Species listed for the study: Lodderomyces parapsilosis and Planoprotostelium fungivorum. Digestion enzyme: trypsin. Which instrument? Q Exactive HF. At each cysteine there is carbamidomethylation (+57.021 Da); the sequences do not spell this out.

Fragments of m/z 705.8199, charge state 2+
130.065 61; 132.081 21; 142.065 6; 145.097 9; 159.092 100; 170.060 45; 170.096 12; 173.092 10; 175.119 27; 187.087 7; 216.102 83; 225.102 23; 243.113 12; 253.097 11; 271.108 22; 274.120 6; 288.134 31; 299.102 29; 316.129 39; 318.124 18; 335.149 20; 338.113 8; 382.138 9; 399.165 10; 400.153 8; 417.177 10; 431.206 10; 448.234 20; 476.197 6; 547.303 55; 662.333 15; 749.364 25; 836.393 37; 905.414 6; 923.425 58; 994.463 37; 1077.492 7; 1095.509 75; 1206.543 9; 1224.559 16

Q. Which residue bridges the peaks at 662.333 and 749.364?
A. Gap of 87.031 observed, consistent with residue mass 87.032 for serine (S).

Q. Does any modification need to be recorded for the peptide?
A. No modification to report.

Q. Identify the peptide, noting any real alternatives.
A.
- WETASSSDVICR - 99%

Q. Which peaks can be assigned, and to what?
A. 145.097 is int TA-28, 159.092 is W immonium, 173.092 is int TA, 175.119 is y1, 274.120 is int IC, 288.134 is a2, 316.129 is b2, 318.124 is y2-17, 335.149 is y2, 399.165 is b3-18, 417.177 is b3, 431.206 is y3-17, 448.234 is y3, 547.303 is y4, 662.333 is y5, 749.364 is y6, 836.393 is y7, 905.414 is y8-18, 923.425 is y8, 994.463 is y9, 1077.492 is y10-18, 1095.509 is y10, 1206.543 is y11-18, 1224.559 is y11